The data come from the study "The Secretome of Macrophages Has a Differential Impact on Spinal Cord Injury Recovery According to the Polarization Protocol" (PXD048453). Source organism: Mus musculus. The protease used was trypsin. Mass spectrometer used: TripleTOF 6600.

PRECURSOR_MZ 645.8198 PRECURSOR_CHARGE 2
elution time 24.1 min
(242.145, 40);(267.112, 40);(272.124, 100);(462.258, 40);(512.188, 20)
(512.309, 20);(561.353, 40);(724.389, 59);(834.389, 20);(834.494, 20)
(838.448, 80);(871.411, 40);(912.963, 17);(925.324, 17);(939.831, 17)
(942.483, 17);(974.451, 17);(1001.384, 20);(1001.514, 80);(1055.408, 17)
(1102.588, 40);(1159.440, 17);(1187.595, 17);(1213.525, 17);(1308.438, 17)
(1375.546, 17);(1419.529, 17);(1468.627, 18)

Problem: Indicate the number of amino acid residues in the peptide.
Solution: The peptide is 11 residues long.

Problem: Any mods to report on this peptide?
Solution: No, none.

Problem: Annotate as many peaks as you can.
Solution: 462.26 y4, 561.35 y5, 724.39 y6, 838.45 y7, 1001.51 y8, 1102.59 y9, 942.48 b8, 272.12 b3-H2O

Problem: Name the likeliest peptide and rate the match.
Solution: STTYNYVISSR, 99%

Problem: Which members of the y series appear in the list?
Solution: y4, y5, y6, y7, y8 and y9.